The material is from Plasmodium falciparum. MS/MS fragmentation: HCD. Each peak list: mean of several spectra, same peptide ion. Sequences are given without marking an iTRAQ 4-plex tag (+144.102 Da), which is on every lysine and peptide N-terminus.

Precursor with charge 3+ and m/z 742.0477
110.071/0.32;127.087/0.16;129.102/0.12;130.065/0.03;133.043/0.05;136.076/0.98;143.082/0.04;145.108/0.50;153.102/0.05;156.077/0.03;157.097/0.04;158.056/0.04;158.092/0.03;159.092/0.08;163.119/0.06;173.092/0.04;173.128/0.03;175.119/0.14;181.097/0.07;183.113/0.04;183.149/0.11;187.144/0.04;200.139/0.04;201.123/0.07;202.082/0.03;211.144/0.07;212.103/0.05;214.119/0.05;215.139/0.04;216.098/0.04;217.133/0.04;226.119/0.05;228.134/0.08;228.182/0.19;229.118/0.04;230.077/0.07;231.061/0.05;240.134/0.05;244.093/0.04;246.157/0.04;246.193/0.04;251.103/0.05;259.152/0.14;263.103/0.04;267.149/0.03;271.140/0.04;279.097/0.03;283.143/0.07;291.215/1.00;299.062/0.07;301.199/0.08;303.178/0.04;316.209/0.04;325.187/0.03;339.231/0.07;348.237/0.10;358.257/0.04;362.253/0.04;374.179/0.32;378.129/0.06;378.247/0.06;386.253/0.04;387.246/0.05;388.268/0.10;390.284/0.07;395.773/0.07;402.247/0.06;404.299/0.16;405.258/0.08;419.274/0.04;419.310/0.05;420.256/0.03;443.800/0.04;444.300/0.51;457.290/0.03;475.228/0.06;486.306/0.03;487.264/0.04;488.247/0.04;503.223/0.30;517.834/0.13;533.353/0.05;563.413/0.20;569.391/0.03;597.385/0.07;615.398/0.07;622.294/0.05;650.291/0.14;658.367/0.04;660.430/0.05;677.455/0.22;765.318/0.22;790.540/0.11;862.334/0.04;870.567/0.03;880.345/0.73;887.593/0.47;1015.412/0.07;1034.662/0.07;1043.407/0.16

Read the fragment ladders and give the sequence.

The precursor has m/z 742.0477 and charge 3+, which gives a neutral mass of 2223.121 Da.

y ions: C-terminus first, starting mass water plus a proton (19.018):
y1 291.215: +272.197 = K(+144.10)
y2 563.413: +272.198 = K(+144.10)
y3 677.455: +114.042 = N
y4 790.540: +113.085 = L/I
y5 887.593: +97.053 = P
y6 1034.662: +147.069 = F
From the last y ion up to MH+: 1189.47 = a gap of unknown composition

b ions read from the N-terminal end; the starting point is a proton (1.007):
b1 259.152: +258.145 = N with the terminal +144.10
b2 374.179: +115.027 = D
b3 503.223: +129.044 = E
b4 650.291: +147.068 = F
b5 765.318: +115.027 = D
b6 880.345: +115.027 = D
b7 1043.407: +163.062 = Y

Between the cleavages of b 1043.407 and y 1034.662, by the precursor mass: 147.07 = F

Match: NDEFDDYFFPLNKK, calculated mass 2223.121 Da. The ladders do not distinguish L from I.

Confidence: firm
Annotation: y(1) 291.215 | y(2) 563.413 | y(3) 677.455 | y(3)++ 339.231 | y(4) 790.540 | y(4)++ 395.773 | y(5) 887.593 | y(5)++ 444.300 | y(6) 1034.662 | y(6)++ 517.834 | b(1) 259.152 | b(2) 374.179 | b(3) 503.223 | b(4) 650.291 | b(5) 765.318 | b(6) 880.345 | b(7) 1043.407 | y(3)-NH3 660.430 | y(5)-NH3 870.567 | b(6)-H2O 862.334 | a(3) 475.228 | a(4) 622.294 | a(7) 1015.412 | internal PL-CO 183.149 | internal LN-CO 200.139 | internal PL 211.144 | internal LN 228.134 | internal DD 231.061 | internal DY-CO 251.103 | internal FD 263.103 | internal DY 279.097 | internal PLN 325.187 | internal FDD 378.129 | internal NK 387.246 | internal PLNK 597.385 | imm. Y 136.076 | tag ion 145.108